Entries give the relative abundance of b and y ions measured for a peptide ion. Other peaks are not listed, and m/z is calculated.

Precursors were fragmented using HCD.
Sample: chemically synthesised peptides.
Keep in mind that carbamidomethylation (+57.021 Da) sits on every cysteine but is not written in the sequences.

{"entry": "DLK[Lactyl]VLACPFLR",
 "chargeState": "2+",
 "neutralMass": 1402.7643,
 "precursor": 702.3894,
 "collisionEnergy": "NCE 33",
 "Mz": [175.119,229.118,288.203,429.234,528.303,532.324],
 "rel": [674,338,80,999,95,193],
 "ion": ["y1","b2","y2","b3","b4","y4"]}

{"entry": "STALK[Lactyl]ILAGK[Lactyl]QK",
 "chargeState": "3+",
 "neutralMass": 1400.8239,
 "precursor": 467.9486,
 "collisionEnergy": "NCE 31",
 "Mz": [138.089,147.113,189.087,260.124,266.658,275.171,287.166,302.177,358.719,373.208,475.287,515.319,532.309,573.324,603.346,607.379,686.408,716.430,799.492,829.514,1029.630],
 "rel": [50,517,112,61,23,211,170,69,36,278,67,7,548,413,999,84,66,510,11,174,9],
 "ion": ["y2++","y1","b2","b3","y4++","y2","b5++","y5++","y6++","b4","y3","y8++","y4","b5","y5","y10++","b6","y6","b7","y7","y8"]}

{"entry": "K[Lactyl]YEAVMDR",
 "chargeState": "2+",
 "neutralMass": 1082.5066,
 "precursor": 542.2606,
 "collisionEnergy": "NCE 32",
 "Mz": [175.119,290.146,364.187,421.186,493.229,520.255,591.292,720.334,883.398],
 "rel": [999,166,407,189,372,112,405,588,123],
 "ion": ["y1","y2","b2","y3","b3","y4","y5","y6","y7"]}

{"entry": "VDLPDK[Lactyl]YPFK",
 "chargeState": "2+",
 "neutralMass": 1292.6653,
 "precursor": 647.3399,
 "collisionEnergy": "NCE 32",
 "Mz": [147.113,215.103,294.181,328.187,370.695,377.710,391.234,425.239,435.224,452.227,483.750,540.292,554.297,597.806,740.383,754.413,869.440,966.493,1079.577,1147.567,1194.604],
 "rel": [260,822,99,137,6,8,579,26,33,18,939,120,183,13,12,164,271,999,67,9,94],
 "ion": ["y1","b2","y2","b3","b6++","y5++","y3","b4","y6++","b7++","y7++","y8++","y4","y9++","b6","y5","y6","y7","y8","b9","y9"]}

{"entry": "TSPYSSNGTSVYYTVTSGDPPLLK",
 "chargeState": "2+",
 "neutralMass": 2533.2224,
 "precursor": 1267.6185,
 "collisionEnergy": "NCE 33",
 "Mz": [147.113,189.087,260.197,286.140,449.203,470.334,567.386,794.332,826.467,927.515,1026.583,1127.631,1290.694,1453.757],
 "rel": [34,18,38,16,19,71,999,16,34,81,33,33,53,86],
 "ion": ["y1","b2","y2","b3","b4","y4","y5","b8","y8","y9","y10","y11","y12","y13"]}

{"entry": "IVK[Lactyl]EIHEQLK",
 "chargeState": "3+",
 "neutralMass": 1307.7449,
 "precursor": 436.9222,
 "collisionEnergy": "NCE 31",
 "Mz": [130.602,147.113,213.160,260.197,327.682,384.224,388.255,396.734,413.276,448.745,517.298,525.285,542.318,548.803,581.827,598.338,654.357,767.441,896.484,1049.563,1096.600],
 "rel": [1,449,218,112,100,61,67,1,34,50,128,10,42,999,6,547,136,164,173,28,28],
 "ion": ["y2++","y1","b2","y2","y5++","y6++","y3","b6++","b3","y7++","y4","b8++","b4","y8++","b9++","y9++","y5","y6","y7","b8","y8"]}